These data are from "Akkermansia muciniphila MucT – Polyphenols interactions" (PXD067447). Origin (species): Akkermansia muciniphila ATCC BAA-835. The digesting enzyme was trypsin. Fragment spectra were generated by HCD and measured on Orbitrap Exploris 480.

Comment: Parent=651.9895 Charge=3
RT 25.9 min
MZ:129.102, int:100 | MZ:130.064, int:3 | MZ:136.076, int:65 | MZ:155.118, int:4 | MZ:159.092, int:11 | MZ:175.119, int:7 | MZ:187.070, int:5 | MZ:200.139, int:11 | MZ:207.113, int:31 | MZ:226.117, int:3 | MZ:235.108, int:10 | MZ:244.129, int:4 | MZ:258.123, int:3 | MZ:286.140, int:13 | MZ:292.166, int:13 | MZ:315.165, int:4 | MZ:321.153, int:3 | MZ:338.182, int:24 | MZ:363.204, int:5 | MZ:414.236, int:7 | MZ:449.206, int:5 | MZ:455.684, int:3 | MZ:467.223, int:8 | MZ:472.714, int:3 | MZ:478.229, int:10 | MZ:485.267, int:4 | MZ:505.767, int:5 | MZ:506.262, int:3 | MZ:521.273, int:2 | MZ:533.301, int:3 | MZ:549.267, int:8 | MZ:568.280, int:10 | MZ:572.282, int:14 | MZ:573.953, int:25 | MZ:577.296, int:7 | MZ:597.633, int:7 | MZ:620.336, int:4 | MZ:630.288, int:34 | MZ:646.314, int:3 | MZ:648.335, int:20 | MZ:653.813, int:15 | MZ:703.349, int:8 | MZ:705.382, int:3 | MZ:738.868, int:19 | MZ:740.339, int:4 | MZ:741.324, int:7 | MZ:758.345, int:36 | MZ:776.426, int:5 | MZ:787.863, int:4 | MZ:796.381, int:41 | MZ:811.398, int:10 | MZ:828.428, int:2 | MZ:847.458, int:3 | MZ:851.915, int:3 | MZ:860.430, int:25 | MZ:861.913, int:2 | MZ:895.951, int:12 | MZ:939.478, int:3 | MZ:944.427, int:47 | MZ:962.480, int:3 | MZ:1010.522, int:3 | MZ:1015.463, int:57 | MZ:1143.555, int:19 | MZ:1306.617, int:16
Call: YAKDAVYKAWQYEYR, almost certain
Modified residues: none | Calculated monoisotopic mass: 1952.9421 Da | Bond coverage: 14 of 14 | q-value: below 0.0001 | Species: Akkermansia muciniphila | Stretches of unproven order: none
Marked peaks: 136.076 Y immonium, 159.092 W immonium, 175.119 y1, 187.070 int DA, 200.139 int AK, 207.113 a2, 235.108 b2, 244.129 int KD, 258.123 int AW, 286.140 int DAV, 292.166 int YK, 315.165 int AKD, 321.153 y2-NH3, 338.182 y2, 363.204 b3, 414.236 int KDAV, 449.206 int DAVY, 467.223 y3, 472.714 y6^2, 478.229 b4, 505.767 b9^2, 521.273 a5, 549.267 b5, 572.282 y8^2, 573.953 y13^3, 597.633 y14^3, 620.336 a6, 630.288 y4, 646.314 p-NH3^3, 648.335 b6, 653.813 y9^2, 703.349 y10^2, 738.868 y11^2, 740.339 y5-H2O, 741.324 y5-NH3, 758.345 y5, 787.863 y12-NH3^2, 796.381 y12^2, 811.398 b7, 851.915 y13-NH3^2, 860.430 y13^2, 895.951 y14^2, 944.427 y6, 1010.522 b9, 1015.463 y7, 1143.555 y8, 1306.617 y9